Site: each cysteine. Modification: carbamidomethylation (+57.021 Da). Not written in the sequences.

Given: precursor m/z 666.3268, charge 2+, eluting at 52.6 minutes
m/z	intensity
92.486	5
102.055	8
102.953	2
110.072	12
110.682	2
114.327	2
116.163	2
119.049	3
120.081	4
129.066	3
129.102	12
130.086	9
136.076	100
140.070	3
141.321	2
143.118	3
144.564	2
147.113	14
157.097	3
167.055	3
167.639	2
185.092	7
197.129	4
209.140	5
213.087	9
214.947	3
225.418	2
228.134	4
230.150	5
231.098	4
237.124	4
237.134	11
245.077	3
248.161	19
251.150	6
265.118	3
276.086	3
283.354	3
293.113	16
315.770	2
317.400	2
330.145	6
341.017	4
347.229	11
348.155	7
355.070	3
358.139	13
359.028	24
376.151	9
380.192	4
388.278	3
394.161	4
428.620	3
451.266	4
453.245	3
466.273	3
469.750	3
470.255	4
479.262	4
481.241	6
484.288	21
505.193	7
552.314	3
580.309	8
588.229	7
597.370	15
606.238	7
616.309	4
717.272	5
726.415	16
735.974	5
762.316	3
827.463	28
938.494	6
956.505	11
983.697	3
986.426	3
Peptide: [-17.0265]-QTYETEIHVTK (confident)
Modifications: cyclisation to pyroglutamate on the N-terminus; Monoisotopic mass: 1330.6405 Da; Precursor mass error: -1.1 ppm; Bonds covered: 9 of 10; Observed mass: 1330.639 Da; Residues whose order the peaks leave open: Q1-T2
Explained peaks: 147.113 [y1] | 248.161 [y2] | 347.229 [y3] | 484.288 [y4] | 597.370 [y5] | 726.415 [y6] | 827.463 [y7] | 956.505 [y8] | 213.087 [b2] | 376.151 [b3] | 505.193 [b4] | 606.238 [b5] | 129.102 [y1-H2O] | 130.086 [y1-NH3] | 230.150 [y2-H2O] | 466.273 [y4-H2O] | 938.494 [y8-H2O] | 469.750 [y8-H2O²⁺] | 358.139 [b3-H2O] | 588.229 [b5-H2O] | 717.272 [b6-H2O] | 185.092 [a2] | 348.155 [a3] | 209.140 [int(HV-CO)] | 231.098 [int(ET)] | 237.124 [int(TY-CO)] | 237.134 [int(HV)] | 251.150 [int(IH)] | 265.118 [int(TY)] | 293.113 [int(YE)] | 380.192 [int(EIH)] | 394.161 [int(TYE)] | 451.266 [int(IHVT)] | 479.262 [int(EIHV)] | 481.241 [int(TEIH)] | 102.055 [imm(E)] | 110.072 [imm(H)] | 136.076 [imm(Y)]

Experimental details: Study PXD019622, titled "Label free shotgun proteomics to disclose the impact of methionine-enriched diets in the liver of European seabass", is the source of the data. Biological source: Dicentrarchus labrax. Conditions of this sample: material: liver; time: 85 days of feeding. The protein sample was treated with trypsin for digestion. The instrument in this experiment was Q Exactive.